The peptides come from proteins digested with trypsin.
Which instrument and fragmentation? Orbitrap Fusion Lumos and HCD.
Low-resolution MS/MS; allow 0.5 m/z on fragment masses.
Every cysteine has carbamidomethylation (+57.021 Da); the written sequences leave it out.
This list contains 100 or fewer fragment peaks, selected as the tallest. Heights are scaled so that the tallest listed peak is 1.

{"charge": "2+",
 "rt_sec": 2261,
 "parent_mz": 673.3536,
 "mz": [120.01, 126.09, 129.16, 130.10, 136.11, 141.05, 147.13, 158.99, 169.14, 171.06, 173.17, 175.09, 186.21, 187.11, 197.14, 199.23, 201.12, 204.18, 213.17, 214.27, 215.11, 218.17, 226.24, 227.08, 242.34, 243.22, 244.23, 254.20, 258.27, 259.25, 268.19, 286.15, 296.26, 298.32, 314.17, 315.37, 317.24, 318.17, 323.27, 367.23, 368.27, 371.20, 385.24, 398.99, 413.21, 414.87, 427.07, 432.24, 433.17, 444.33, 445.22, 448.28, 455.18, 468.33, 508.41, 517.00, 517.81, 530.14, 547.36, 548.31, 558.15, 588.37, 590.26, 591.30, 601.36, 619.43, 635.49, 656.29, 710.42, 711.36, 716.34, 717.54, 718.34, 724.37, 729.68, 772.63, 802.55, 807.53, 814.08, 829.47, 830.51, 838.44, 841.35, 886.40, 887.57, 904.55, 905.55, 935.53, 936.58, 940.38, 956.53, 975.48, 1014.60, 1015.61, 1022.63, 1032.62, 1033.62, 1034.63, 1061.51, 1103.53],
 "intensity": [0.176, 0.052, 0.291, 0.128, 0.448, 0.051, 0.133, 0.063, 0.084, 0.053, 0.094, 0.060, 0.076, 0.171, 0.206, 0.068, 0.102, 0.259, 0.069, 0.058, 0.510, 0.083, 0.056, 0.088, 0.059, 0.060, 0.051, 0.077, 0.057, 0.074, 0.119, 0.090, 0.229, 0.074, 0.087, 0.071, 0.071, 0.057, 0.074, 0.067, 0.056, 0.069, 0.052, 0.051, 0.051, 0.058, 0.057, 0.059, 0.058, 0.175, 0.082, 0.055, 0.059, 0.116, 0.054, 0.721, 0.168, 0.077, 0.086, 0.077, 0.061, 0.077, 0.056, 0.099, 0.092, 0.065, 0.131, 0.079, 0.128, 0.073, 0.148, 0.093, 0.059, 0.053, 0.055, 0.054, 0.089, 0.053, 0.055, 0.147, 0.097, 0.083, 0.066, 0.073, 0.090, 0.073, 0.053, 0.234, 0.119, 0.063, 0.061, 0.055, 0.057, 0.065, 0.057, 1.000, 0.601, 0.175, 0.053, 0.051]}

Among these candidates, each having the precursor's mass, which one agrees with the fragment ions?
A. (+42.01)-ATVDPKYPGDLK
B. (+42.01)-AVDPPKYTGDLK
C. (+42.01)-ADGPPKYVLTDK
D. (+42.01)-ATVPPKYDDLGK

Choose D, (+42.01)-ATVPPKYDDLGK.

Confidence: secure, 99%
Annotation: 147.13: y1; 204.18: y2; 317.24: y3; 432.24: y4; 547.36: y5; 710.42: y6; 838.44: y7; 935.53: y8; 468.33: y8²⁺; 1032.62: y9; 517.00: y9²⁺; 215.11: b2; 314.17: b3; 508.41: b5; 129.16: y1-H2O; 186.21: y2-H2O; 1014.60: y9-H2O; 1015.61: y9-NH3; 197.14: b2-H2O; 296.26: b3-H2O; 619.43: b6-NH3; 286.15: a3; 187.11: a2 or y2-NH3; 136.11: Imm-Y; 711.36: y6 isotope; 936.58: y8 isotope; 1033.62: y9 isotope